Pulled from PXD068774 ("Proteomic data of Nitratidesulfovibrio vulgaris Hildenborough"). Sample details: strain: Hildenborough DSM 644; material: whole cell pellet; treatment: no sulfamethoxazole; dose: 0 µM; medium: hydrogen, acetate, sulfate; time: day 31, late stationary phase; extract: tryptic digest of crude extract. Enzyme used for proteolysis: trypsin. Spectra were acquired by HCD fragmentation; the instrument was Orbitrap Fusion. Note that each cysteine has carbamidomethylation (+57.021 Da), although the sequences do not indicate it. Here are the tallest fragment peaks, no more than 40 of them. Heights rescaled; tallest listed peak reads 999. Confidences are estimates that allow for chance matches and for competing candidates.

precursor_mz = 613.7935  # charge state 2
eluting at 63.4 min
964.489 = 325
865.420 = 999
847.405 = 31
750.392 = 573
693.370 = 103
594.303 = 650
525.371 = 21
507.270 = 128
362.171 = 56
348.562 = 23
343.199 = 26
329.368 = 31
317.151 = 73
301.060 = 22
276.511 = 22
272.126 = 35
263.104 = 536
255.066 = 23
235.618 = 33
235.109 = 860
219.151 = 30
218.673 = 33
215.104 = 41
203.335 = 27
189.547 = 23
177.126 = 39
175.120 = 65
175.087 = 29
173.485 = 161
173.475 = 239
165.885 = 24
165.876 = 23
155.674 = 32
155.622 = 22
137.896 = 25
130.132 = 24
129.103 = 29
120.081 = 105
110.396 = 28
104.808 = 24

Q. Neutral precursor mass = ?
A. 1225.572 Da, the result of (m/z minus 1.00728) times 2.

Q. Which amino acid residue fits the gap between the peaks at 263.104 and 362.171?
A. Delta = 99.067; match: valine (V) (residue mass 99.068).

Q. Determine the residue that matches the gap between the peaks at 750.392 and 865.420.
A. The distance between the peaks is 115.028, which fits the residue mass of aspartate (D), 115.027.

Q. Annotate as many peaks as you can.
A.
m/z 120.081: imm. F
m/z 175.120: y1+
m/z 215.104: VD internal
m/z 235.109: a2+
m/z 263.104: b2+
m/z 272.126: VDG internal
m/z 362.171: b3+
m/z 507.270: y4+
m/z 594.303: y5+
m/z 693.370: y6+
m/z 750.392: y7+
m/z 847.405: y8-H2O+
m/z 865.420: y8+
m/z 964.489: y9+

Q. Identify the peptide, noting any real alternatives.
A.
* DFVDGVSGQFR (prob. 0.99)

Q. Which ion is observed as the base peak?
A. The identity of the m/z 865.420 peak is y8+: the last 8 residues (DGVSGQFR), charge 1+.

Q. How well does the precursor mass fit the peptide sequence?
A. The error is -0.2 ppm, given a calculated m/z of 613.7937.